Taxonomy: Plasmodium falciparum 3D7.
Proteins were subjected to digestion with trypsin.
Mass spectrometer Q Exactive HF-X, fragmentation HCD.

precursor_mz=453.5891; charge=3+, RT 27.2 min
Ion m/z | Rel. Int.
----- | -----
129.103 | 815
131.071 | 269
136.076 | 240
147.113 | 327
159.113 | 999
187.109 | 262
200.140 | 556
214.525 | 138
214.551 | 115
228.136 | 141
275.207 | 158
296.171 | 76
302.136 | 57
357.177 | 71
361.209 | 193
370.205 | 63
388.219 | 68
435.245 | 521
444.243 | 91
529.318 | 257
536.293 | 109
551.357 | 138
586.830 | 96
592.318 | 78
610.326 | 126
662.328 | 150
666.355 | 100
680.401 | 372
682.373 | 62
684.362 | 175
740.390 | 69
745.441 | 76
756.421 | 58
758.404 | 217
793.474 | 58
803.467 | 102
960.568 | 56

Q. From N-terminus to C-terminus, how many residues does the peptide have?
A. Its length is 12 residues.

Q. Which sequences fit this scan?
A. SVDPSKVEEIKK
Match probability: 0.99

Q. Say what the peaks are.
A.
m/z 129.103: y1-H2O
m/z 147.113: y1
m/z 159.113: a2
m/z 187.109: b2
m/z 275.207: y2
m/z 302.136: b3
m/z 444.243: int SKVE
m/z 529.318: y9^2
m/z 586.830: y10^2
m/z 745.441: y6
m/z 960.568: y8

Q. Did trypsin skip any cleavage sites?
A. 2, located after K6 and K11.

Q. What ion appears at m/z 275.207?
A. The peak at m/z 275.207 is assigned to y2, which represents the last 2 residues (KK), charge 1+.